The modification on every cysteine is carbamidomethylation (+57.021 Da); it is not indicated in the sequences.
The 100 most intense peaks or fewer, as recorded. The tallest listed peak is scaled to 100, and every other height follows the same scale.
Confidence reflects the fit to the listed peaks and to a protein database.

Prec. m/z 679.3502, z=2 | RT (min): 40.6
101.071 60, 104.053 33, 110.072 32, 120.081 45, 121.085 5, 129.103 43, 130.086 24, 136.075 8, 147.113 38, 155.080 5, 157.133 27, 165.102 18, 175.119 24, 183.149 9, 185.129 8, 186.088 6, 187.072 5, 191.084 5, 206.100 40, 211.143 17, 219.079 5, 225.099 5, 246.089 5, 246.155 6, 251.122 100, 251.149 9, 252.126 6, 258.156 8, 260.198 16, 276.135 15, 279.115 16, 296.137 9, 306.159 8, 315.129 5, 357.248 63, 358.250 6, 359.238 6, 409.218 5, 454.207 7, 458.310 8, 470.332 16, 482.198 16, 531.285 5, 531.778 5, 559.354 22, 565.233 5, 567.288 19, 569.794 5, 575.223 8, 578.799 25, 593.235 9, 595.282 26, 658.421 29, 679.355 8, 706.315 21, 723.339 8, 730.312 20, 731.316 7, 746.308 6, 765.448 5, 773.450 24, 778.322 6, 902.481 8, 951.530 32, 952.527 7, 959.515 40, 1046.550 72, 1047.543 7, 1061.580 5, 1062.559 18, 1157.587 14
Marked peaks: y1 +K 147.113, y2 +L 260.198, y3 +P 357.248, y4 +L 470.332, y7 +ASH 765.448, y9 +GE 951.530, b2 +MF 279.115, b5 +QGE 593.235, y1-H2O 129.103, y1-NH3 130.086, y10-H2O 1061.580, y10-NH3 1062.559, y10-H2O^2 531.285, y10-NH3^2 531.778, b5-H2O 575.223, a2 251.122, internal ASH 296.137, internal QGE 315.129, internal ASHL 409.218, imm(Q) 101.071, imm(M) 104.053, imm(H) 110.072, imm(F) 120.081, imm(F) iso1 121.085, a2 iso1 252.126, y3 iso1 358.250, y9 iso1 952.527
Rank 1: MFQGEASHLPLK
Posterior probability: 99%
Could also be: none close
Mods: none
Chemical formula: C61H96N16O17S
Monoisotopic mass: 1356.6860 Da
Precursor error: -0.1 ppm
Share of listed intensity explained: 49%
Cleavages seen: 7 of 11
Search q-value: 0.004
Measured neutral mass: 1356.686 Da

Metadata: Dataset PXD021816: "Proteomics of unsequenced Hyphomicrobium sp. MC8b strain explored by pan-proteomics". Taxon: Hyphomicrobium sp. MC8b. Sample conditions: strain: MC8b; material: cells; medium: mineral minimal medium; time: exponential phase; genome: PRJEB40967. For digestion, trypsin was used. Recorded on Q Exactive HF.